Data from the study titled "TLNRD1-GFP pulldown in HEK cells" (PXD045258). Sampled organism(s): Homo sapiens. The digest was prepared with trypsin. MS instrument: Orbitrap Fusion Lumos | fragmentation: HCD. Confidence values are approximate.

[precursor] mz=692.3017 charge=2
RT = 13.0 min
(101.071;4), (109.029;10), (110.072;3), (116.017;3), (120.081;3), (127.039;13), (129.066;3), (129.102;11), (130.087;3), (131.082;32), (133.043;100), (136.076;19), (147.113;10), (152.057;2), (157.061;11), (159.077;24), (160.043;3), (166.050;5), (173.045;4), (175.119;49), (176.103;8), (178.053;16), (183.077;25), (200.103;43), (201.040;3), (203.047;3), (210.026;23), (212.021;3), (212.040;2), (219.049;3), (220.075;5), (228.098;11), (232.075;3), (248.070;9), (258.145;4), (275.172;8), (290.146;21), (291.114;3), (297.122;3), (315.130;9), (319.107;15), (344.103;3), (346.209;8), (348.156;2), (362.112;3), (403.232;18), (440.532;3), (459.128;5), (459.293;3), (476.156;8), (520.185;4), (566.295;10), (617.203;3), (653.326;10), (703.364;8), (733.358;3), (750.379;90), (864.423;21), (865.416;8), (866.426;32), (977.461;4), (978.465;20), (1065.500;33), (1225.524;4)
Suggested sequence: SAC[Carbamidomethyl]SNNPSYIDR
How sure: firm, 99%
PTMs: carbamidomethylation on C3
Elemental formula: C55H86N18O22S
Theoretical neutral mass: 1382.5885 Da
Intensity explained: 61%
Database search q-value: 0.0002
Residues the ladder does not order: S1-A2
Peak assignments: 131.08 a2, 133.04 Imm-C(cam), 136.08 Imm-Y, 159.08 b2, 175.12 y1, 220.08 int. C[Carbamidomethyl]S-CO, 232.08 int. AC[Carbamidomethyl], 248.07 int. C[Carbamidomethyl]S, 290.15 y2, 291.11 a3, 319.11 b3, 344.10 int. C[Carbamidomethyl]SN-H2O, 348.16 int. PSY, 362.11 int. C[Carbamidomethyl]SN, 403.23 y3, 476.16 int. C[Carbamidomethyl]SNN, 520.19 b5, 566.30 y4, 617.20 b6-NH3, 653.33 y5, 733.36 y6-NH3, 750.38 y6, 864.42 y7, 978.47 y8, 1065.50 y9, 1225.52 y10